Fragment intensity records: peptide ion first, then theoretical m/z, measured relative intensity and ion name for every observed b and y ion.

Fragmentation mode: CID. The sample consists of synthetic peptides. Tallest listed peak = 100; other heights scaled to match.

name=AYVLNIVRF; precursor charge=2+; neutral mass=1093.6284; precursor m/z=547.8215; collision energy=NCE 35
166.086, 9 y1 | 235.108, 19 b2 | 322.187, 25 y2 | 334.176, 21 b3 | 381.237, 1 y6^2 | 421.256, 30 y3 | 430.771, 9 y7^2 | 447.260, 11 b4 |
465.282, 100 b8^2 | 512.303, 1 y8^2 | 534.340, 11 y4 | 561.303, 3 b5 | 648.383, 28 y5 | 674.387, 14 b6 | 761.467, 29 y6 | 773.456, 11 b7 |
860.535, 20 y7 | 929.557, 29 b8 | 1023.599, 1 y8
END

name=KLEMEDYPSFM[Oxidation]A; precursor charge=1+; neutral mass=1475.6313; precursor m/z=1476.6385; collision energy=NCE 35
471.191, 1 y4 | 502.269, 1 b4 | 568.244, 17 y5 | 631.312, 12 b5 | 731.307, 32 y6 | 746.339, 24 b6 | 846.334, 2 y7 | 909.402, 100 b7 |
975.376, 1 y8 | 1006.455, 5 b8 | 1093.487, 11 b9 | 1106.417, 4 y9 | 1235.459, 2 y10 | 1240.555, 58 b10 | 1348.544, 3 y11 | 1387.591, 28 b11
END

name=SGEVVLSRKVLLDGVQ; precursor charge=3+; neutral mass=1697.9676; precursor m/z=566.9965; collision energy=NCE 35
246.145, 1 y2 | 274.103, 1 b3 | 303.166, 1 y3 | 373.172, 1 b4 | 414.732, 1 b8^2 | 418.193, 2 y4 | 436.266, 1 y8^2 | 472.240, 2 b5 |
514.317, 2 y9^2 | 528.314, 2 b10^2 | 531.277, 2 y5 | 557.833, 2 y10^2 | 584.856, 8 b11^2 | 585.324, 8 b6 | 614.375, 2 y11^2 | 641.398, 8 b12^2 |
644.361, 1 y6 | 663.909, 3 y12^2 | 672.356, 2 b7 | 698.912, 7 b13^2 | 713.443, 5 y13^2 | 727.422, 25 b14^2 | 743.430, 1 y7 | 776.956, 100 b15^2 |
806.475, 1 y15^2 | 828.457, 1 b8 | 871.525, 1 y8 | 956.552, 1 b9 | 1027.626, 1 y9 | 1055.621, 1 b10 | 1114.658, 1 y10 | 1168.705, 1 b11 |
1227.742, 1 y11 | 1281.789, 1 b12
END